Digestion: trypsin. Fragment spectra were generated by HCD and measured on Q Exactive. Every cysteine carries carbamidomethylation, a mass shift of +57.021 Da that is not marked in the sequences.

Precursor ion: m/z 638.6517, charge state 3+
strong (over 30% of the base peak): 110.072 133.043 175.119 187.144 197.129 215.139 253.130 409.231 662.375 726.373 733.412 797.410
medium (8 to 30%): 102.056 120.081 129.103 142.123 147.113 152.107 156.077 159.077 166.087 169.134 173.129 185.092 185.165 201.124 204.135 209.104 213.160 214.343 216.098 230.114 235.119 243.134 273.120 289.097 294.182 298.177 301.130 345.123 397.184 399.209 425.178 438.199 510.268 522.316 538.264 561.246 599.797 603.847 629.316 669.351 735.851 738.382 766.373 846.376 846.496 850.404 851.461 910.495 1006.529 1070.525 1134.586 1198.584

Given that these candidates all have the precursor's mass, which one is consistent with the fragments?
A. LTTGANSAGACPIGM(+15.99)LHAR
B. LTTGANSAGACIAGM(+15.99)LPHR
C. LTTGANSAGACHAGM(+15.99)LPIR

Option B, LTTGANSAGACIAGM(+15.99)LPHR.

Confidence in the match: high, 99%
Marked peaks:
ion	m/z
Imm-H	110.072
Imm-C(cam)	133.043
internal TG	159.077
y1	175.119
a2	187.144
b2-H2O	197.129
b2	215.139
internal SAG	216.098
internal TGA	230.114
internal PH	235.119
internal ANS	273.120
internal GAC	289.097
b3-H2O	298.177
y7^2	399.209
y3	409.231
y4	522.316
y11^2	599.797
y6-CH4SO	662.375
y5	669.351
y6	726.373
y7-CH4SO	733.412
y14^2	735.851
y7	797.410
y8-CH4SO	846.496
y17^2	850.404
y8	910.495
y9-CH4SO	1006.529
y9	1070.525
y11-CH4SO	1134.586
y11	1198.584